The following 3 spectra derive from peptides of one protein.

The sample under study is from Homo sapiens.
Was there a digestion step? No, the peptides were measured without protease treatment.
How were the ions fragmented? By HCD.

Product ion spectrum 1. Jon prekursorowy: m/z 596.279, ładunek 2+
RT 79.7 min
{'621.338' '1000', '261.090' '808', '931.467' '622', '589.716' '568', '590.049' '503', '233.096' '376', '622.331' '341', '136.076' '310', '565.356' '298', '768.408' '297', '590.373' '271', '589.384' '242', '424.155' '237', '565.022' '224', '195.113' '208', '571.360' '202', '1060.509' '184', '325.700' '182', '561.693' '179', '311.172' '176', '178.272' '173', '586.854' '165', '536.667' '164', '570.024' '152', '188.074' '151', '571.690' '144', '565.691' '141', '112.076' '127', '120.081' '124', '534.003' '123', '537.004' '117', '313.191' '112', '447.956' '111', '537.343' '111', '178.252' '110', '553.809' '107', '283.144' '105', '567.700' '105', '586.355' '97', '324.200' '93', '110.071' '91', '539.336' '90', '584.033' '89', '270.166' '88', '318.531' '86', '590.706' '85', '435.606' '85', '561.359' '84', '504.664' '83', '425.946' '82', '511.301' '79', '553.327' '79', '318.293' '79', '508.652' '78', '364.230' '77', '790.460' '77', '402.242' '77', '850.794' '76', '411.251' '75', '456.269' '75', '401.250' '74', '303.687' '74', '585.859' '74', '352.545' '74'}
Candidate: MEYFPTTRF (prob. 0.99)
Peak annotations: F immonium = 120.08; Y immonium = 136.08; a2 = 233.10; b2 = 261.09; y5++ = 311.17; b3 = 424.16; y5 = 621.34; y6 = 768.41; y7 = 931.47; y8 = 1060.51

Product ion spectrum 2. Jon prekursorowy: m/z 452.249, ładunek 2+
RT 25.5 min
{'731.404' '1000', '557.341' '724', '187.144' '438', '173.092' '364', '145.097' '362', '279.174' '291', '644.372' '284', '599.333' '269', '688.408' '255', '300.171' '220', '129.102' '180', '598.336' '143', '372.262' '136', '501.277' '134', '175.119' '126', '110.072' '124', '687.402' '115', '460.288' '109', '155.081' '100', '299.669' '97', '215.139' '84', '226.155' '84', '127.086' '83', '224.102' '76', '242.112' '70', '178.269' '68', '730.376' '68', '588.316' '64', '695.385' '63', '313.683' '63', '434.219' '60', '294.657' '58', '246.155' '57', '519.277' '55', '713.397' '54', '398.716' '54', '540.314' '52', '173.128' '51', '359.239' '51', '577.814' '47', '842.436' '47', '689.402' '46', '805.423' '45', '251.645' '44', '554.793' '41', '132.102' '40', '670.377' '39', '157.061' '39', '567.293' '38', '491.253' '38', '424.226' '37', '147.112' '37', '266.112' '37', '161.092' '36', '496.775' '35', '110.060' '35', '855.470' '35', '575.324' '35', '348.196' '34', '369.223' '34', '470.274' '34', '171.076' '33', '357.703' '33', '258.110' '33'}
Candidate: ATSSPTLAR (prob. 0.99)
Peak annotations: a2 = 145.10; b2-H2O = 155.08; b2 = 173.09; y1 = 175.12; int(TL-CO) = 187.14; int(TL) = 215.14; b3-H2O = 242.11; y2 = 246.16; y5++ = 279.17; y6-H2O++ = 313.68; y3 = 359.24; y4 = 460.29; y5-NH3 = 540.31; y5 = 557.34; y6 = 644.37; y7-H2O = 713.40; y7 = 731.40

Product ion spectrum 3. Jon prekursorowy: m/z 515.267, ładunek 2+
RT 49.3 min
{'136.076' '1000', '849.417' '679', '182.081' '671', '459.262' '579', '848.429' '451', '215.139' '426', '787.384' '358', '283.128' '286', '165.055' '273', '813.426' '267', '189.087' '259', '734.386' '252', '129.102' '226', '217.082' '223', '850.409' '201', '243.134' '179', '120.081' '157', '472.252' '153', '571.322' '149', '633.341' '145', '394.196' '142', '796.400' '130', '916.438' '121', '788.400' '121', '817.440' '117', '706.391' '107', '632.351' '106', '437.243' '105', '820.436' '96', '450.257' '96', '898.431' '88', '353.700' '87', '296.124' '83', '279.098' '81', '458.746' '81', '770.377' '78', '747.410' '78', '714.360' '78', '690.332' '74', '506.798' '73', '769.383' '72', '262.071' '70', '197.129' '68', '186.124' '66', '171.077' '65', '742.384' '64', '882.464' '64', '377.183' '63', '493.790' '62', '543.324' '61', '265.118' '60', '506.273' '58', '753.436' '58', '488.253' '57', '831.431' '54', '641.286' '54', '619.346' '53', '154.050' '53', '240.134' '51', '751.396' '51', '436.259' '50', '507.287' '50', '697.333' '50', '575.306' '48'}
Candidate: LEKTFQTY (prob. 0.98)
Peak annotations: F immonium = 120.08; Y immonium = 136.08; y1 = 182.08; a2 = 215.14; b2 = 243.13; y2-H2O = 265.12; y2 = 283.13; int(TFQ) = 377.18; y6++ = 394.20; b5 = 619.35; y5-H2O = 641.29; b6 = 747.41; y6-H2O = 769.38; y6-NH3 = 770.38; b7-NH3 = 831.43; y7-H2O = 898.43; y7 = 916.44

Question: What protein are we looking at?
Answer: 5'-3' exonuclease PLD4 (PLD4, Q96BZ4).

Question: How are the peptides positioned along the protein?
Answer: ATSSPTLAR (177-185), LEKTFQTY (257-264), MEYFPTTRF (340-348).

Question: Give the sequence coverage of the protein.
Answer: The coverage comes to 26 of 506 residues, or 5%.